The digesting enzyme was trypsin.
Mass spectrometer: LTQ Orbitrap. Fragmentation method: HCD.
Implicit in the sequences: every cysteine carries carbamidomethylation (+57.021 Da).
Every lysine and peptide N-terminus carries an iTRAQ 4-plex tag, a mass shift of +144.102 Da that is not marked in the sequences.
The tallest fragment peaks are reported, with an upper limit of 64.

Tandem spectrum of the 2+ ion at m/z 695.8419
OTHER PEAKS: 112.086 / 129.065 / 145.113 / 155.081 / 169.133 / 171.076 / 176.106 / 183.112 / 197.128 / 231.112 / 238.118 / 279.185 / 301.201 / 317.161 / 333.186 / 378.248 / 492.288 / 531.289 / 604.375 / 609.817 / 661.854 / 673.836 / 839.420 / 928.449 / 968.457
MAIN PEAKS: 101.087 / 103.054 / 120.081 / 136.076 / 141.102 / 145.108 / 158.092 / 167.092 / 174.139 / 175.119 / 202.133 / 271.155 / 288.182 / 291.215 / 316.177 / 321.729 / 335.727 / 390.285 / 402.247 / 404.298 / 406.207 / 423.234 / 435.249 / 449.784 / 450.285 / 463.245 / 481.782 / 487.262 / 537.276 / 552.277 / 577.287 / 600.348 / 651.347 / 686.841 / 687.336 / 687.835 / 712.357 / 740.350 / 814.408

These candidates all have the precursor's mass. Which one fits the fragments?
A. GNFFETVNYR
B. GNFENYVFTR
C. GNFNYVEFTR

C, namely GNFNYVEFTR. Tally of matched b and y ions: 5 for A, 7 for B and 13 for C.

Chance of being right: 99%
Assignments:
Imm-R-NH3 112.086
Imm-F 120.081
Imm-Y 136.076
y1-NH3 158.092
a1 174.139
y1 175.119
b1 202.133
a2 288.182
b2 316.177
y3-NH3 406.207
y3 423.234
a3 435.249
b3 463.245
y4 552.277
b4 577.287
y5 651.347
precursor-H2O^2 686.841
precursor-NH3^2 687.336
precursor-NH3^2 M+1 687.835
a5 712.357
b5 740.350
y6 814.408
b6 839.420
y7 928.449
b7 968.457